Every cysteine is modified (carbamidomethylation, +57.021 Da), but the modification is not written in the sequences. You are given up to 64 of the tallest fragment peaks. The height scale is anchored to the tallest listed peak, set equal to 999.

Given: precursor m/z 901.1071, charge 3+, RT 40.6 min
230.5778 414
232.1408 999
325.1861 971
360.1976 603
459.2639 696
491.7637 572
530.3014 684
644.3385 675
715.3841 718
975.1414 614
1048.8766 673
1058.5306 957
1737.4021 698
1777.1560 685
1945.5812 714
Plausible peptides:
  NPISGSAFNNATNNQLTNQANAVQGR (high, 90%)
PTMs: none; Share of listed intensity explained: 59%; Cleavages seen: 8 of 25; From protein: Adhesin (alpA, A0PAR4); Residues: 279-304
Ions assigned: y2 at 232.14, b3 at 325.19, y10 at 1058.53, y7 at 715.38, y4 at 459.26, y5 at 530.30, y6 at 644.34, y3 at 360.20

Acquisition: The sample: organism: Helicobacter pylori. Protein digestion was performed with trypsin.